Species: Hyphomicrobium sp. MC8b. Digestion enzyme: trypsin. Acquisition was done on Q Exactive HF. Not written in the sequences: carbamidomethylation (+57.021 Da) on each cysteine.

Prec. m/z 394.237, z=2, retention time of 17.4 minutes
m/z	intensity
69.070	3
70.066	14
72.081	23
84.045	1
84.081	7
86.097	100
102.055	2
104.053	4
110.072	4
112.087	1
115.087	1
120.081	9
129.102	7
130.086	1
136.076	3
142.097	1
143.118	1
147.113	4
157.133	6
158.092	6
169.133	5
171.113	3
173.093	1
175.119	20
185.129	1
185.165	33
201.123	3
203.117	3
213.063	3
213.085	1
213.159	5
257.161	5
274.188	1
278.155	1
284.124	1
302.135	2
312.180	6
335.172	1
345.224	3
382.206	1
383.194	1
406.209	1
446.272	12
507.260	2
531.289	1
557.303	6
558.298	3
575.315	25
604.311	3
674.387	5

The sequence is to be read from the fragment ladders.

Charge 2+ and m/z 394.237 put the neutral mass of the precursor at 786.459 Da.

Take water plus a proton (19.018) as the start and read the y series from the C-terminus:
y1 175.119: +156.101 = R
y2 274.188: +99.069 = V
y3 345.224: +71.036 = A
y4 446.272: +101.048 = T
y5 575.315: +129.043 = E
y6 674.387: +99.072 = V
Remaining mass between the last y ion and MH+: 113.08 = L/I

The sequence assigned to this spectrum is IVETAVR, and its computed mass is 786.460 Da. The mass differences alone cannot distinguish L from I.

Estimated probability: 0.99
Explained peaks: imm(L/I) at 86.097, a2 at 185.165, y5 at 575.315, imm(V) at 72.081, y1 at 175.119, y4 at 446.272, y5-H2O at 557.303, y1-NH3 at 158.092, y2-NH3 at 257.161, y6 at 674.387, b2 at 213.159, y3 at 345.224, AV internal at 171.113, ETA internal at 302.135, imm(E) at 102.055, imm(R-NH3) at 112.087, ETA-H2O internal at 284.124, AV-CO internal at 143.118, y2 at 274.188, TA internal at 173.093, imm(E-H2O) at 84.045